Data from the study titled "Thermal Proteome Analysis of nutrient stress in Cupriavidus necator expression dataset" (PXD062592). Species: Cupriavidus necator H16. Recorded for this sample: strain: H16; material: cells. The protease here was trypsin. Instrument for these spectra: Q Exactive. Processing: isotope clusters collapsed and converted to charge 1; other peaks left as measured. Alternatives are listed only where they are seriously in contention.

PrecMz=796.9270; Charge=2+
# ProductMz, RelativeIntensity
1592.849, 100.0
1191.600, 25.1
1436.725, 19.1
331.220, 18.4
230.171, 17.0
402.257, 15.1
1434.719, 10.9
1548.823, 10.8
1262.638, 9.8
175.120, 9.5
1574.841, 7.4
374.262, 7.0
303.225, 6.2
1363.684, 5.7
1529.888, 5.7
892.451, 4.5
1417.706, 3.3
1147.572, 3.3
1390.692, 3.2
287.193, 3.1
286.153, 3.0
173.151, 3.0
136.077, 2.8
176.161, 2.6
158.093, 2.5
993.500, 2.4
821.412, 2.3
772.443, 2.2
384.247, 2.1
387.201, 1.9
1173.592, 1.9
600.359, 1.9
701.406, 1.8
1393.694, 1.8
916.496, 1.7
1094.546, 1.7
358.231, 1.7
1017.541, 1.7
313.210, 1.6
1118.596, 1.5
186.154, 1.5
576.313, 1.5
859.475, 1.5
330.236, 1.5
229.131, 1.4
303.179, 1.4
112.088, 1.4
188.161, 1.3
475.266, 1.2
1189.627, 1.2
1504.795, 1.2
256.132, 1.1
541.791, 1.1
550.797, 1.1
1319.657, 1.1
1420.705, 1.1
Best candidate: (+229.16)-TAPTTASGTTATGAR
ID confidence: 0.99
Alternative assignments: n/a
PTMs: a TMT 6/10/11-plex tag on the N-terminus | Precursor mass error: +1.6 ppm | Cleavages seen: 13 of 14 | From protein: Conserved hypothetical periplasmic protein (H16_B0584, Q0K3P3) | Organism: Cupriavidus necator | Specificity: one end was not made by the enzyme
Fragment assignments: 112.088 = R-NH3 immonium; 158.093 = y1-NH3; 175.120 = y1; 229.131 = y2-NH3; 230.171 = tag ion; 286.153 = y3-NH3; 303.179 = y3; 303.225 = a1; 331.220 = b1; 374.262 = a2; 384.247 = b2-H2O; 387.201 = y4-NH3; 402.257 = b2; 475.266 = y5; 576.313 = y6; 600.359 = b4; 701.406 = b5; 772.443 = b6; 821.412 = y9; 859.475 = b7; 892.451 = y10; 916.496 = b8; 993.500 = y11; 1017.541 = b9; 1094.546 = y12; 1118.596 = b10; 1173.592 = y13-H2O; 1189.627 = b11; 1191.600 = y13; 1262.638 = y14; 1592.849 = prec